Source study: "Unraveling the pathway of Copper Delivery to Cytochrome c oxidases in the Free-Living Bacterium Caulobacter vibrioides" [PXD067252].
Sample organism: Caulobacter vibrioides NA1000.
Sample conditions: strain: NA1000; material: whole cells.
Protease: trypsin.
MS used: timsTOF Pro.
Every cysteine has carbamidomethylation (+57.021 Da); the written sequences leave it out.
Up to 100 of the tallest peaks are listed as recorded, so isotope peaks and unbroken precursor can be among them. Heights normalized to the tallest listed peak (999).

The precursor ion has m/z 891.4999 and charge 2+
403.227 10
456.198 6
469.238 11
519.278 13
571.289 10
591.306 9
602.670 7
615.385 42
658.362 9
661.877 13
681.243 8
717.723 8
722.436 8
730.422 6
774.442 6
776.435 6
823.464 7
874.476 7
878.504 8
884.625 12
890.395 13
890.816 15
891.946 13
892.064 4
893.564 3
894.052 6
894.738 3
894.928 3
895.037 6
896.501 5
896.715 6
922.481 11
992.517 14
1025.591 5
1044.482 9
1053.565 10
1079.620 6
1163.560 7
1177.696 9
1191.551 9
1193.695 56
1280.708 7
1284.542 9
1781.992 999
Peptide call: VAAAFEPPLRDLVEVR [about even, 60%]
Labelled peaks:
y3	403.227
y5	615.385
y6	730.422
y10	1193.695
y11(2+)	661.877
b9	896.501
b12	1280.708
y9-NH3	1079.620
b6-H2O	571.289
parent	1781.992